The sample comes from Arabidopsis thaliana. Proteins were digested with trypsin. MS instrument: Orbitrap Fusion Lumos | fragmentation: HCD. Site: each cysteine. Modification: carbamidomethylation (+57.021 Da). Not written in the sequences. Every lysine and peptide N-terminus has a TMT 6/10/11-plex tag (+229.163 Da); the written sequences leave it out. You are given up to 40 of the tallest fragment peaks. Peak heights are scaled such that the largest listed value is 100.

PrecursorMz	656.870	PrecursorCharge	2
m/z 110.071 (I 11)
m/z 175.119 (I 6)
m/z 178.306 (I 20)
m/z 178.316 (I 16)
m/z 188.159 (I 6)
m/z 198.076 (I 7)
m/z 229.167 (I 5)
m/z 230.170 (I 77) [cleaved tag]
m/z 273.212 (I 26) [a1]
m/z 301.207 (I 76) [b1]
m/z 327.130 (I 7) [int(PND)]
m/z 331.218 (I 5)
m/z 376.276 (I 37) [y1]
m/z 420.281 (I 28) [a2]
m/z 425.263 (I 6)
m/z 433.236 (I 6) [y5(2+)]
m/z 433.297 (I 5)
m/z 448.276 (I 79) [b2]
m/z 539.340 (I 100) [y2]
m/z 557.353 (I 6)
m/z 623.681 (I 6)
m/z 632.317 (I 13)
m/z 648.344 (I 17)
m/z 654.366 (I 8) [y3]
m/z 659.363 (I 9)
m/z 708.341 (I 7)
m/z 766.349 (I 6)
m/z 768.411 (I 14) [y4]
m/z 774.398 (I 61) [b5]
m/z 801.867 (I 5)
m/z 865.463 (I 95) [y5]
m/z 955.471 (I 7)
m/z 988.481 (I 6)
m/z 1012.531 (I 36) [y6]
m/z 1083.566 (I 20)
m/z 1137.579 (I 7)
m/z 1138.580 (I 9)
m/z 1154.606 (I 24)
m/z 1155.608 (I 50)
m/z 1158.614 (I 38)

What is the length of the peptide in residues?
7 residues long.

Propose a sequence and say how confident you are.
AFPNDYK (almost certain)

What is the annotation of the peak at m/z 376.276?
The identity of the m/z 376.276 peak is y1: the last residue (K), charge 1+.

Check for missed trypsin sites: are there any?
No missed cleavages.

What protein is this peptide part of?
MLP-like protein 423 (MLP423, Q93VR4), residues 34 to 40 (not unique: other genes encoding it, 1).

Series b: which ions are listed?
b1, b2 and b5.